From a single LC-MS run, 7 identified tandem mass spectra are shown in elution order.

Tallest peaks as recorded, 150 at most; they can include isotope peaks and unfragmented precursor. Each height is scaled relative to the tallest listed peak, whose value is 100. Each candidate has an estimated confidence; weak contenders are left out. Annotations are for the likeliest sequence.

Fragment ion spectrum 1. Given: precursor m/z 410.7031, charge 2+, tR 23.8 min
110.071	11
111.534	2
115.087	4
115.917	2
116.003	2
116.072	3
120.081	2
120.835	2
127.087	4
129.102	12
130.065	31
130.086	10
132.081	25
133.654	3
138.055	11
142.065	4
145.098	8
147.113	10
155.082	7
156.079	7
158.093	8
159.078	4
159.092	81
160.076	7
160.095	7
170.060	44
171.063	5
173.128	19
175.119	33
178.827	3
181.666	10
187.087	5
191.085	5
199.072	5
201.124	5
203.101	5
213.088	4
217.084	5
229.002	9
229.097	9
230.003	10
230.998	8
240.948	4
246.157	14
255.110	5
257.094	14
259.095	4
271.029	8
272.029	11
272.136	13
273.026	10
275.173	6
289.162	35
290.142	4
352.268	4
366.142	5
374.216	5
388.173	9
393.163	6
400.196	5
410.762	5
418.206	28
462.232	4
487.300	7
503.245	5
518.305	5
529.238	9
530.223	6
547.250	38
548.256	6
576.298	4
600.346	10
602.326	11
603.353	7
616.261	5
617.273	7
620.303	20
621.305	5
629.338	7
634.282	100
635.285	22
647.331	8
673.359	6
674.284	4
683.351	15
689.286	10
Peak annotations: 155.082 is b2-CH4SO; 158.093 is y1-NH3; 175.119 is y1; 191.085 is a2; 246.157 is y2; 374.216 is y3; 487.300 is y4; 602.326 is y5; 673.359 is y6
Best match: M[+15.9949]ADLQAR
Confidence in the match: 90%
Lower-ranked matches: none
Formula: C32H57N11O12S
Theoretical neutral mass: 819.3909 Da
Error: +0.9 ppm
Share of listed intensity explained: 10%
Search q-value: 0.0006

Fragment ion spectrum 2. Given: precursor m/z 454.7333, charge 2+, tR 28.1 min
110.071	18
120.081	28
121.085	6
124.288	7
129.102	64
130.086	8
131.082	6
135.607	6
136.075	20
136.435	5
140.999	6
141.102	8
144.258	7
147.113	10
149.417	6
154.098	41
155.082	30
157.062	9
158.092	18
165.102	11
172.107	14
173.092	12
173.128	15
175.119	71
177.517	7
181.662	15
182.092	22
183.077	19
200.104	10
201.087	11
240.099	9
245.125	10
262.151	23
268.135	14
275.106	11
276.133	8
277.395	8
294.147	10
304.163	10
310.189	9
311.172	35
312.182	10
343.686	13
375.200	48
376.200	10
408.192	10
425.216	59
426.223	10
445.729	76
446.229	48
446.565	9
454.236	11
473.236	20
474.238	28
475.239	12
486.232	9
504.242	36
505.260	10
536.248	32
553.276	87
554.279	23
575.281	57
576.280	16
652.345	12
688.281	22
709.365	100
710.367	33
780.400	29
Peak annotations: 136.075 is Imm-Y; 158.092 is y1-NH3; 172.107 is a2; 175.119 is y1; 182.092 is b2-H2O; 183.077 is b2-NH3; 200.104 is b2; 240.099 is b3-NH3; 245.125 is y2-NH3; 262.151 is y2; 268.135 is y4-H2O++; 408.192 is y3-NH3; 425.216 is y3; 426.223 is y3 isotope; 445.729 is precursor-H2O++; 446.229 is precursor-H2O++ isotope; 536.248 is y4-NH3; 553.276 is y4; 554.279 is y4 isotope; 652.345 is y5; 709.365 is y6; 710.367 is y6 isotope; 780.400 is y7
Best match: QAGVQYSR
Confidence in the match: 99%
Lower-ranked matches: none
Formula: C38H61N13O13
Theoretical neutral mass: 907.4512 Da
Error: +1.0 ppm
Share of listed intensity explained: 50%
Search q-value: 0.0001

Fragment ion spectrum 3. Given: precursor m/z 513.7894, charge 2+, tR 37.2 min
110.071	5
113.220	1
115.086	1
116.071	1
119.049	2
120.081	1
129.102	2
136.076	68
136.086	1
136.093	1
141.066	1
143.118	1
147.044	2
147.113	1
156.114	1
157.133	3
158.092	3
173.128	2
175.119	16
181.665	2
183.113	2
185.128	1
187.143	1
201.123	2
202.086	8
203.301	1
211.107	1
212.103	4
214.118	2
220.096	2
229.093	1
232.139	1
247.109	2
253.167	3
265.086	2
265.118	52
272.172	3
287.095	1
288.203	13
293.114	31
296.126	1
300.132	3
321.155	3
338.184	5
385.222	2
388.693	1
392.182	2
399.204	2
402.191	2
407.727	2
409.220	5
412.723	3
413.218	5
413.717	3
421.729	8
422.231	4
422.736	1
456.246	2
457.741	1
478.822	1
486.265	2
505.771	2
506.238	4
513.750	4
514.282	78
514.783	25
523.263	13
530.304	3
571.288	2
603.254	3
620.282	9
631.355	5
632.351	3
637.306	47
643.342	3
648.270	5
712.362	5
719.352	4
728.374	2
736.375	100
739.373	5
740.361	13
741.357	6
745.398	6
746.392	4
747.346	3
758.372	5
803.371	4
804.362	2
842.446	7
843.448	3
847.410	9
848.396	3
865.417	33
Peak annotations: 157.133 is a2; 158.092 is y1-NH3; 175.119 is y1; 185.128 is b2; 288.203 is y2; 412.723 is y8-H2O++; 413.218 is y8-NH3++; 413.717 is y8-NH3++ isotope; 421.729 is y8++; 422.231 is y8++ isotope; 422.736 is y8++ 2nd isotope; 530.304 is y5; 631.355 is y6; 728.374 is y7-NH3; 739.373 is b8; 745.398 is y7; 842.446 is y8; 843.448 is y8 isotope
Best match: IAPNTGNAIR
Confidence in the match: 90%
Lower-ranked matches: none
Formula: C43H75N15O14
Theoretical neutral mass: 1025.5618 Da
Error: +2.4 ppm
Share of listed intensity explained: 13%
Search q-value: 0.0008
Likely also present: YEVNNAYR, 2+, precursor 514.74. Ions: 293.114 is b2; 338.184 is y2; 392.182 is b3; 409.220 is y3; 523.263 is y4; 637.306 is y5; 736.375 is y6; 865.417 is y7

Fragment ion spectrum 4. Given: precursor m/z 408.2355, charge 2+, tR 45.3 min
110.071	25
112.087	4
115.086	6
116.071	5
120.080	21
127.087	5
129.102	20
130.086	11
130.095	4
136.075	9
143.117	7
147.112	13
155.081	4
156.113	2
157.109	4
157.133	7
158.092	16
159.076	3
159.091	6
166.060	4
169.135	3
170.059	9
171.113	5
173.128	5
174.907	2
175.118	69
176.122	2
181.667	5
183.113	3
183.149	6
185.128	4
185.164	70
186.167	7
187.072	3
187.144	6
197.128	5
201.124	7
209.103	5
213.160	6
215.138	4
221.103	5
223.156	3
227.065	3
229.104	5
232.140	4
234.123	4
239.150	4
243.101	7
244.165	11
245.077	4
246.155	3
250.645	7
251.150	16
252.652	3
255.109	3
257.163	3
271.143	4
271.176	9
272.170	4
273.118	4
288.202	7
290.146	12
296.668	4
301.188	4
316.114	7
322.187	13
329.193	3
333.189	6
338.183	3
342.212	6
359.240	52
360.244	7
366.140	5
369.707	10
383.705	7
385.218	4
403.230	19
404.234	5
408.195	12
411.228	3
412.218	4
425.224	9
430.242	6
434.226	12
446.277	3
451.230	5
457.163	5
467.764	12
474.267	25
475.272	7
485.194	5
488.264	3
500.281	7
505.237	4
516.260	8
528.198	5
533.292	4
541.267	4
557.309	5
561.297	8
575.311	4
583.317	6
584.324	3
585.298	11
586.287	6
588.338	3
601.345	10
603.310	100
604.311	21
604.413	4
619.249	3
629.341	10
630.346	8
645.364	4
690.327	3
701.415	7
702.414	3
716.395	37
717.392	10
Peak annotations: 112.087 is Imm-R-NH3; 157.109 is y1-H2O; 157.133 is internal AL-CO; 158.092 is y1-NH3; 159.076 is internal DA-CO; 175.118 is y1; 176.122 is y1 isotope; 185.128 is internal AL; 185.164 is a2; 186.167 is a2 isotope; 187.072 is internal DA; 213.160 is b2; 227.065 is internal ED-H2O; 245.077 is internal ED; 271.176 is y2-NH3; 288.202 is y2; 316.114 is internal EDA; 342.212 is y3-NH3; 359.240 is y3; 360.244 is y3 isotope; 474.267 is y4; 475.272 is y4 isotope; 585.298 is y5-H2O; 586.287 is y5-NH3; 603.310 is y5; 604.311 is y5 isotope; 716.395 is y6; 717.392 is y6 isotope
Best match: VIEDALR
Confidence in the match: 99%
Lower-ranked matches: none
Formula: C35H62N10O12
Theoretical neutral mass: 814.4549 Da
Error: +1.9 ppm
Share of listed intensity explained: 46%
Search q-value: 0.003
Likely also present: LHAEVDGPIDR, 3+, precursor 407.88. Ions: 251.150 is b2; 290.146 is y2; 322.187 is b3; 403.230 is y3; 451.230 is b4; 500.281 is y4

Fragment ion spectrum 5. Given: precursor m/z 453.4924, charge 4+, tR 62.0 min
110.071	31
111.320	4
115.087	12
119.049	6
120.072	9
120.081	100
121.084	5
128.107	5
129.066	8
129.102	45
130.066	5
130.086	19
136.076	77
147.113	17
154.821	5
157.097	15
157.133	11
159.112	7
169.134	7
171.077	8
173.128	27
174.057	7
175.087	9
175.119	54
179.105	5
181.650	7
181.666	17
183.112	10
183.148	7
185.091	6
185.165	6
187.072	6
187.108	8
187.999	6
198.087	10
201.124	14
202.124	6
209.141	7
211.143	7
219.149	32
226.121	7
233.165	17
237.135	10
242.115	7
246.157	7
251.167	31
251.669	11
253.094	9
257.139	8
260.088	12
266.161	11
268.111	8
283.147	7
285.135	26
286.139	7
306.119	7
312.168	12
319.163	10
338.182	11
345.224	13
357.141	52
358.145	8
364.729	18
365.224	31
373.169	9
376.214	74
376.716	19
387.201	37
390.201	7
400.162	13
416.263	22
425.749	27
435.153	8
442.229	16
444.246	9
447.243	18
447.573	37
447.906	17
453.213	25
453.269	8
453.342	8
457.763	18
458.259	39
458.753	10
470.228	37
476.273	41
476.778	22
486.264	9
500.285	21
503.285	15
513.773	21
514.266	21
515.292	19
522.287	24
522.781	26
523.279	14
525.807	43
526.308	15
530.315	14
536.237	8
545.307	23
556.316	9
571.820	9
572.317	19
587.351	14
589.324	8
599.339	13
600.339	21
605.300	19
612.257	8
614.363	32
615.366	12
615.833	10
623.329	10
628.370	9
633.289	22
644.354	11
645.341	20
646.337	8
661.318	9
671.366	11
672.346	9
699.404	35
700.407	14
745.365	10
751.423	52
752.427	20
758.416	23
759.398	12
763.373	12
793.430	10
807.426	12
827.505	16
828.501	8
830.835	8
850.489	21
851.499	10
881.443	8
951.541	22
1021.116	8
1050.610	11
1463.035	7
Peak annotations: 110.071 is Imm-H; 129.066 is b2; 129.102 is y1-H2O; 130.086 is y1-NH3; 136.076 is Imm-Y; 147.113 is y1; 226.121 is b3; 242.115 is internal PSG; 260.088 is internal SGD; 286.139 is internal GDL; 338.182 is internal TVH; 357.141 is internal PSGD; 358.145 is internal PSGD isotope; 373.169 is internal SGDL; 376.214 is y6++; 376.716 is y6++ isotope; 425.749 is y7++; 470.228 is internal PSGDL; 476.273 is y8++; 476.778 is y8++ isotope; 515.292 is y4; 525.807 is y9++; 526.308 is y9++ isotope; 614.363 is y5; 615.366 is y5 isotope; 633.289 is internal PSGDLY; 751.423 is y6; 752.427 is y6 isotope; 793.430 is y14++; 850.489 is y7; 851.499 is y7 isotope; 951.541 is y8; 1050.610 is y9
Best match: GAPSGDLYVTVHVRPDK
Confidence in the match: 99%
Lower-ranked matches: none
Formula: C80H127N23O25
Theoretical neutral mass: 1809.9373 Da
Error: +1.7 ppm
Share of listed intensity explained: 34%
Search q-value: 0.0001

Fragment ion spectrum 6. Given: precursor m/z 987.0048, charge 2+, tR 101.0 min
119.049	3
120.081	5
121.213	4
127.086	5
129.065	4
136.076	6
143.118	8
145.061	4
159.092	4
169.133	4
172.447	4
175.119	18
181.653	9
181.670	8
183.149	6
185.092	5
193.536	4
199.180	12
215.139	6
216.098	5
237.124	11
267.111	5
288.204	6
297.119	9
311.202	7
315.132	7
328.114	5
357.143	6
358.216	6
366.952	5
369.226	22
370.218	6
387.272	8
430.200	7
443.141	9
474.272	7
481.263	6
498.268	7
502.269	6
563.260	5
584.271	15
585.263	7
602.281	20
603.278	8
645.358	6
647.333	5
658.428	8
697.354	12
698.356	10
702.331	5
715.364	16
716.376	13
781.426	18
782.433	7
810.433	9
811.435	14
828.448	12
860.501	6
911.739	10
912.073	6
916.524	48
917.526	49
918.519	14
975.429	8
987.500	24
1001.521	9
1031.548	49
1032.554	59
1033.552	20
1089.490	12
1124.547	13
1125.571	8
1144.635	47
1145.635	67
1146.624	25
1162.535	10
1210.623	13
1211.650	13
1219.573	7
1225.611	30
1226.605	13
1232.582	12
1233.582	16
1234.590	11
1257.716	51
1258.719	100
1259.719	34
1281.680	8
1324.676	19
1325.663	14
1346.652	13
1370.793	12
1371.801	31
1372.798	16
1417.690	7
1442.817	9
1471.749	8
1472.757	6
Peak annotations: 120.081 is Imm-F; 136.076 is Imm-Y; 175.119 is y1; 369.226 is y3; 474.272 is a5; 498.268 is y4; 502.269 is b5; 781.426 is y7; 782.433 is y7 isotope; 1124.547 is y10; 1225.611 is y11; 1226.605 is y11 isotope; 1324.676 is y12; 1471.749 is y13; 1472.757 is y13 isotope
Best match: YAGPLFVTDLDSPVEPPR
Confidence in the match: 90%
Lower-ranked matches: none
Formula: C91H137N21O28
Theoretical neutral mass: 1971.9942 Da
Error: +0.4 ppm
Share of listed intensity explained: 13%
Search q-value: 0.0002
Likely also present: GLGSDTAILLDGGGSSAIVLR, 2+, precursor 986.54. Ions: 288.204 is y2; 387.272 is y3; 602.281 is b7; 658.428 is y6; 715.364 is b8; 828.448 is b9; 916.524 is y10; 1031.548 is y11; 1144.635 is y12; 1257.716 is y13

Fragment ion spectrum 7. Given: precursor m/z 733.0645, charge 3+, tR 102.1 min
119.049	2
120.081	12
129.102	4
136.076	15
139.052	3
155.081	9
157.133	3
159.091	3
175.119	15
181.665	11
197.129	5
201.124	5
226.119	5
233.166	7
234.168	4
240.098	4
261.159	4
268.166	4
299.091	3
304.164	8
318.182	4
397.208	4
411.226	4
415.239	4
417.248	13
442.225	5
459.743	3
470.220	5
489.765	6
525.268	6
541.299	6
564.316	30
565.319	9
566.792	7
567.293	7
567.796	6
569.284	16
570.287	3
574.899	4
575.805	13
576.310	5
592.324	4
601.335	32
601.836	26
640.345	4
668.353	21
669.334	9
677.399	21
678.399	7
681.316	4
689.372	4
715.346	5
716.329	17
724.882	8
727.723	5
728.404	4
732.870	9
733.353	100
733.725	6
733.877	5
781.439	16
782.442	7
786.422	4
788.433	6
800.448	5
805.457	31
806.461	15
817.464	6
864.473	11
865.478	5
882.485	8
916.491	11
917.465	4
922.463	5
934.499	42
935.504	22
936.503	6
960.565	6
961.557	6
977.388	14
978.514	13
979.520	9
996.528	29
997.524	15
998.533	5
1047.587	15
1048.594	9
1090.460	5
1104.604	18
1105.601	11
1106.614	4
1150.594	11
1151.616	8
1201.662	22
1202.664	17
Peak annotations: 120.081 is Imm-F; 155.081 is internal PG; 175.119 is y1; 233.166 is internal LF-CO; 261.159 is internal LF; 268.166 is internal PGL; 304.164 is y2; 397.208 is internal PGLE; 417.248 is y3; 470.220 is b4; 489.765 is b9-H2O++; 525.268 is internal PGLEQ; 564.316 is y4; 565.319 is y4 isotope; 566.792 is b11-H2O++; 567.293 is b11-NH3++; 567.796 is b11-NH3++ isotope; 569.284 is b5; 570.287 is b5 isotope; 575.805 is b11++; 576.310 is b11++ isotope; 592.324 is y10-H2O++; 601.335 is y10++; 601.836 is y10++ isotope; 668.353 is b6; 677.399 is y5; 678.399 is y5 isotope; 781.439 is b7; 782.442 is b7 isotope; 788.433 is y6-NH3; 805.457 is y6; 806.461 is y6 isotope; 882.485 is b8; 916.491 is y7-H2O; 917.465 is y7-NH3; 934.499 is y7; 935.504 is y7 isotope; 936.503 is y7 2nd isotope; 978.514 is b9-H2O; 979.520 is b9-H2O isotope; 996.528 is b9; 997.524 is b9 isotope; 998.533 is b9 2nd isotope; 1047.587 is y8; 1048.594 is y8 isotope; 1104.604 is y9; 1105.601 is y9 isotope; 1150.594 is b11; 1201.662 is y10; 1202.664 is y10 isotope
Best match: FGQHVVLTNPGLEQLFIER
Confidence in the match: 99%
Lower-ranked matches: none
Formula: C101H157N27O28
Theoretical neutral mass: 2196.1691 Da
Error: +1.2 ppm
Share of listed intensity explained: 64%
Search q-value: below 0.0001

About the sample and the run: This one is from Mycobacterium tuberculosis H37Rv. The peptides result from digestion with trypsin. Instrument used: Orbitrap Eclipse.